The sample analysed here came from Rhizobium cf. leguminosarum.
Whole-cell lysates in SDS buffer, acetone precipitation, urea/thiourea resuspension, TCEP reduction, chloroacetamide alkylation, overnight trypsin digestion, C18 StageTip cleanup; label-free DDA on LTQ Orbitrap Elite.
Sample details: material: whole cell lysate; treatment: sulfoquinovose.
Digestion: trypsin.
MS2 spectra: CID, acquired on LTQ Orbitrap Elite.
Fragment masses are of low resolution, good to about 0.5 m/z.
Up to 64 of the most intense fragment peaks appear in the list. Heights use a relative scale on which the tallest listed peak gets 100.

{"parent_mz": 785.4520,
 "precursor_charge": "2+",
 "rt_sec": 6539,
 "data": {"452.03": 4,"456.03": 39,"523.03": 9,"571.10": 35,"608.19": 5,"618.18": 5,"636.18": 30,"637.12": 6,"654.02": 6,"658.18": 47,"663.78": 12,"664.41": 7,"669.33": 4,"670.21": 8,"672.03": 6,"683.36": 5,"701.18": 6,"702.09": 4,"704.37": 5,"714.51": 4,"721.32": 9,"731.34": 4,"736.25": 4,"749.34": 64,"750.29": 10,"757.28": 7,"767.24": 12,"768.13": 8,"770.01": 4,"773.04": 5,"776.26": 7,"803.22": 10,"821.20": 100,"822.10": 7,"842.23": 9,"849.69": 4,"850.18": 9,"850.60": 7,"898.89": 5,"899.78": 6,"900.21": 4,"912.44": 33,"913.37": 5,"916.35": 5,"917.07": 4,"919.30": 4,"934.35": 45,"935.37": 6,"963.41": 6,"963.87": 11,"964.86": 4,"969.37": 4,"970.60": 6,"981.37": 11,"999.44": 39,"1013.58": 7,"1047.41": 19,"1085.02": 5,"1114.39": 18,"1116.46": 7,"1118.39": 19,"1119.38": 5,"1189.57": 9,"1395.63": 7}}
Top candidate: GPLLAALLYSDPALR, probability 0.99
PTMs: none
Molecular formula: C73H120N18O20
Theoretical neutral mass: 1568.8926 Da
Bonds covered: 9 of 14
What each peak is:
452.03	b5
456.03	y4
523.03	b6
571.10	y5
608.19	a7
618.18	b7-H2O
636.18	b7
637.12	b7 iso1
658.18	y6
721.32	a8
731.34	b8-H2O
749.34	b8
750.29	b8 iso1
776.26	precursor-H2O^2
803.22	y7-H2O
821.20	y7
822.10	y7 iso1
912.44	b9
913.37	b9 iso1
916.35	y8-H2O
934.35	y8
935.37	y8 iso1
981.37	b10-H2O
999.44	b10
1047.41	y9
1114.39	b11
1118.39	y10
1119.38	y10 iso1
1189.57	y11
1395.63	b14